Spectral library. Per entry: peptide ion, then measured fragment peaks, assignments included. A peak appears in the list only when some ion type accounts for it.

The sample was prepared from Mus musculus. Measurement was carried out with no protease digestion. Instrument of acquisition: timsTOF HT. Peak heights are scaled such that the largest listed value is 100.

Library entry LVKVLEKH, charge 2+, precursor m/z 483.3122
peak 284.1729 10 y_2,
peak 368.7276 5 y_6-NH3(2+),
peak 377.2354 44 y_6(2+),
peak 395.2046 8 y_3-H2O,
peak 413.2126 13 y_3,
peak 422.3078 6 b_4-H2O,
peak 426.7681 19 y_7(2+),
peak 440.3261 32 b_4,
peak 470.2984 8 internal KVLE,
peak 526.2972 36 y_4,
peak 553.4078 6 b_5,
peak 625.3668 88 y_5,
peak 682.4511 8 b_6,
peak 753.4638 100 y_6,
peak 810.5448 15 b_7,
peak 852.5259 9 y_7
Match probability: 99%

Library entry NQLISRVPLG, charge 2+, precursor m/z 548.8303
peak 226.0834 13 b_2-NH3,
peak 286.1742 13 y_3,
peak 356.1941 9 b_3,
peak 357.2256 8 internal ISR,
peak 385.2500 7 y_4,
peak 456.2963 8 internal ISRV,
peak 482.7943 7 y_9-H2O(2+),
peak 541.3495 23 y_5,
peak 628.3818 73 y_6,
peak 712.4056 26 b_6,
peak 741.4620 100 y_7,
peak 854.5490 65 y_8
Match probability: 99%

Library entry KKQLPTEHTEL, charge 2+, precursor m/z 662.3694
peak 257.1996 70 b_2,
peak 480.3290 28 b_4-H2O,
peak 481.7702 36 b_8(2+),
peak 498.3364 38 b_4,
peak 499.2513 45 y_4,
peak 532.3013 38 b_9(2+),
peak 596.8240 54 b_10(2+),
peak 598.3170 34 y_10(2+),
peak 653.3592 60 prec-H2O(2+),
peak 653.8649 100 prec-NH3(2+),
peak 808.3770 28 y_7-H2O,
peak 826.3943 40 y_7,
peak 939.4960 26 y_8,
peak 1067.5444 42 y_9
Match probability: 99%